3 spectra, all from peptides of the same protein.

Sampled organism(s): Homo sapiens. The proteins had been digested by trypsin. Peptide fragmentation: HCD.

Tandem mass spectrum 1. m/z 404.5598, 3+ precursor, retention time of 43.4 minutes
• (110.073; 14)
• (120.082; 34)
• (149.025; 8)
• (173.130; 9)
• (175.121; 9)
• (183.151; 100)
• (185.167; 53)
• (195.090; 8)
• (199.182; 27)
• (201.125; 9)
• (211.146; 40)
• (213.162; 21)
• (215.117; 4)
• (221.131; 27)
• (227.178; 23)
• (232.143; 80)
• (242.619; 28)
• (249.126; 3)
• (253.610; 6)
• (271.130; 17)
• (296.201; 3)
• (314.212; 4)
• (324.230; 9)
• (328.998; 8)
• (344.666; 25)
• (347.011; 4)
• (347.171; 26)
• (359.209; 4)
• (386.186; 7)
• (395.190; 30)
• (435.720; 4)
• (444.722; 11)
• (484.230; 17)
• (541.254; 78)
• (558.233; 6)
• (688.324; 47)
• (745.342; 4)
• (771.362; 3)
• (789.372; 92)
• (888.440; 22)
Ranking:
1) PLLVTFGHDGR - very strong
Interpreted peaks: 110.073 -> imm(H); 120.082 -> imm(F); 173.130 -> internal VT-CO; 175.121 -> y1+; 183.151 -> a2+; 185.167 -> internal LV-CO; 195.090 -> internal GH; 199.182 -> internal LL-CO; 201.125 -> internal VT; 211.146 -> b2+; 213.162 -> internal LV; 215.117 -> y2-NH3+; 221.131 -> internal TF-CO; 227.178 -> internal LL; 232.143 -> y2+; 242.619 -> y4++; 249.126 -> internal TF; 271.130 -> y5++; 296.201 -> internal LVT-H2O; 314.212 -> internal LVT; 324.230 -> b3+; 344.666 -> y6++; 347.171 -> y3+; 386.186 -> y7-H2O++; 395.190 -> y7++; 435.720 -> y8-H2O++; 444.722 -> y8++; 484.230 -> y4+; 541.254 -> y5+; 688.324 -> y6+; 771.362 -> y7-H2O+; 789.372 -> y7+; 888.440 -> y8+

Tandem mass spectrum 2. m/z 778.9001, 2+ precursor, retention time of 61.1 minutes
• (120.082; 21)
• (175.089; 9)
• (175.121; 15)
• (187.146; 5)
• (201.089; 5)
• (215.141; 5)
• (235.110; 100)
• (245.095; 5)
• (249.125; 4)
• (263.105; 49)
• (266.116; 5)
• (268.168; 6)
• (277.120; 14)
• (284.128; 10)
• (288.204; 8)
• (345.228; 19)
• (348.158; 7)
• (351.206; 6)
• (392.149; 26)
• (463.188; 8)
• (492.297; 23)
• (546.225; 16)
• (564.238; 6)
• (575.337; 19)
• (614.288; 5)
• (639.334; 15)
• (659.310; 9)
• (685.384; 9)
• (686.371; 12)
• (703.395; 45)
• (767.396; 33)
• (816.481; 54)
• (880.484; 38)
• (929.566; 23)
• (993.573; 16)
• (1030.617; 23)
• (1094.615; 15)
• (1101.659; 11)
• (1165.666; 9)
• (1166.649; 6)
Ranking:
1) DFEATLLQM[Oxidation]FGLR - very strong
Interpreted peaks: 120.082 -> imm(F); 175.121 -> y1+; 187.146 -> internal TL-CO; 201.089 -> internal EA; 215.141 -> internal TL; 235.110 -> a2+; 245.095 -> b2-H2O+; 249.125 -> internal FE-CO; 263.105 -> b2+; 277.120 -> internal FE; 288.204 -> y2+; 345.228 -> y3+; 348.158 -> internal FEA; 392.149 -> b3+; 463.188 -> b4+; 492.297 -> y4+; 546.225 -> b5-H2O+; 564.238 -> b5+; 575.337 -> y5-CH4SO+; 639.334 -> y5+; 659.310 -> b6-H2O+; 703.395 -> y6-CH4SO+; 767.396 -> y6+; 816.481 -> y7-CH4SO+; 880.484 -> y7+; 929.566 -> y8-CH4SO+; 993.573 -> y8+; 1030.617 -> y9-CH4SO+; 1094.615 -> y9+; 1101.659 -> y10-CH4SO+; 1165.666 -> y10+

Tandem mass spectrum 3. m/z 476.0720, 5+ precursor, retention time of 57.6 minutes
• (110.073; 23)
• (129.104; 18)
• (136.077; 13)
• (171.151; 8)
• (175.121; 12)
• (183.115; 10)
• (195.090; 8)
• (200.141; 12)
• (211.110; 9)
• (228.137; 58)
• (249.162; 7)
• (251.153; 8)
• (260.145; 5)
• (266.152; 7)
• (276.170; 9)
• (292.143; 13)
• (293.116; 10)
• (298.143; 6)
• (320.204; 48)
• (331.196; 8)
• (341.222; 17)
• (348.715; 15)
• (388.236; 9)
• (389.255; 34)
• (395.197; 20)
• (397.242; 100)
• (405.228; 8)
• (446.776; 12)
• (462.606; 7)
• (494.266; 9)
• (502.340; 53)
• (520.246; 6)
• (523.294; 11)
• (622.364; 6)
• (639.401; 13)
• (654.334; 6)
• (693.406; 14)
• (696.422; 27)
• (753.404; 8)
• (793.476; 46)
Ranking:
1) INIYEVMKPPAEVVPGHLITR - very strong
Interpreted peaks: 110.073 -> imm(H); 136.077 -> imm(Y); 175.121 -> y1+; 195.090 -> internal GH; 200.141 -> a2+; 211.110 -> b2-NH3+; 228.137 -> b2+; 251.153 -> internal HL; 260.145 -> internal MK; 266.152 -> internal PPA; 276.170 -> y2+; 292.143 -> internal PGH; 293.116 -> internal YE; 298.143 -> internal PAE; 320.204 -> y5++; 341.222 -> b3+; 348.715 -> y6++; 388.236 -> y7-H2O++; 389.255 -> y3+; 395.197 -> internal PPAE; 397.242 -> y7++; 405.228 -> internal PGHL; 446.776 -> y8++; 462.606 -> y13+++; 494.266 -> internal PPAEV; 502.340 -> y4+; 520.246 -> internal NIYE; 639.401 -> y5+; 693.406 -> y13++; 696.422 -> y6+; 793.476 -> y7+

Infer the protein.
Bone morphogenetic protein 4 (BMP4, P12644).

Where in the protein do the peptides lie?
DFEATLLQMFGLR (56-68), INIYEVMKPPAEVVPGHLITR (178-198), PLLVTFGHDGR (270-280).

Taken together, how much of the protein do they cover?
Covered: 45 of 408 residues = 11%.